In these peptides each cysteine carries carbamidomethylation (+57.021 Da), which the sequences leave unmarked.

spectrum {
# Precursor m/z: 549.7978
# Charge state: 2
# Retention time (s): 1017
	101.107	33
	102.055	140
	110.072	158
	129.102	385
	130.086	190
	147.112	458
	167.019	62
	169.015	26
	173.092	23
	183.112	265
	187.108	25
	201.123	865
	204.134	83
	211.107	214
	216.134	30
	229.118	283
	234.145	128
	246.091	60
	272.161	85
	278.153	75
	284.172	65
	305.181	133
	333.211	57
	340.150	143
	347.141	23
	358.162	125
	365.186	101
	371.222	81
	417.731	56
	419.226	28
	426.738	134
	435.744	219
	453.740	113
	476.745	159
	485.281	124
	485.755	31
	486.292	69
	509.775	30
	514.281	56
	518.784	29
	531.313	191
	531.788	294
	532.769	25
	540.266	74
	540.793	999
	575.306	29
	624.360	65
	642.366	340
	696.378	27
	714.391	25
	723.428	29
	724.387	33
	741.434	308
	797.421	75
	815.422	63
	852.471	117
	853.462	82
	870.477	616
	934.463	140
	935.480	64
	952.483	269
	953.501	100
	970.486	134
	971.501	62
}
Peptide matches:
1. EVEVTRTHK (prob. 0.99)
PTMs: none; Formula: C46H79N15O16; Theoretical neutral mass: 1097.5829 Da; Precursor mass error: -1.7 ppm; Source protein: Gasdermin-D (GSDMD, P57764); Location: 169-177; Taxon: Homo sapiens; Order not shown by the fragments: T5-T7
Annotated peaks:
- precursor-H2O²⁺, 540.79
- a2, 201.12
- y7, 870.48
- y1, 147.11
- y1-H2O, 129.10
- y5, 642.37
- y6, 741.43
- b2, 229.12
- b8, 952.48
- y7²⁺, 435.74
- b2-H2O, 211.11
- y1-NH3, 130.09
- b8²⁺, 476.75
- immonium H, 110.07
- b3-H2O, 340.15
- b8-H2O, 934.46
- a1, 102.06
- y7-H2O²⁺, 426.74
- b3, 358.16
- y8²⁺, 485.28
- y7-H2O, 852.47
- y7-NH3, 853.46
- y6²⁺, 371.22
- b7-H2O, 797.42
- b5-H2O, 540.27
- y5-H2O, 624.36
- y2, 284.17
- b7, 815.42
- immonium K, 101.11
- y6-H2O, 723.43

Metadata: The sample is from Homo sapiens. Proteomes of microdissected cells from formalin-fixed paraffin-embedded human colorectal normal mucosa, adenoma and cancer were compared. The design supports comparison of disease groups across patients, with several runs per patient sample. The sample: material: colorectal tissue, microdissected cells (FFPE); clinical group: adenoma. Digestion: trypsin. Fragmentation was done with HCD.